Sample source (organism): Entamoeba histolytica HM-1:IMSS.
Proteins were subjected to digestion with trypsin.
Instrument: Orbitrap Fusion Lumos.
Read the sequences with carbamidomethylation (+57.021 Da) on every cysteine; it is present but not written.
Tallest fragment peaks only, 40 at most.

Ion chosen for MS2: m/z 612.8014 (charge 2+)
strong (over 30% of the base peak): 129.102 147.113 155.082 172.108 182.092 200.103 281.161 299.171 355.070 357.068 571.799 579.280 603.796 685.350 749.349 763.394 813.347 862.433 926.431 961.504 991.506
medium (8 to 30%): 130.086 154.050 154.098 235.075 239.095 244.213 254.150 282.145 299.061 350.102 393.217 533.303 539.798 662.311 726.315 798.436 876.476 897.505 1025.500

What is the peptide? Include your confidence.
* QAVLSM(ox)ADM(ox)VK (firm, 99%)

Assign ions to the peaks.
  129.102 y1-H2O
  130.086 y1-NH3
  147.113 y1
  172.108 a2
  182.092 b2-H2O
  200.103 b2
  281.161 b3-H2O
  282.145 b3-NH3
  299.171 b3
  393.217 y3
  579.280 y5
  603.796 p-H2O²⁺
  726.315 y6
  749.349 y7-CH4SO
  813.347 y7
  862.433 y8-CH4SO
  926.431 y8
  961.504 y9-CH4SO
  1025.500 y9
Likely co-fragmented peptide: SM(ox)DLTEGSTLR (2+), giving b2 235.075, b3 350.102, y5 533.303, y7 763.394, y8 876.476, y9 991.506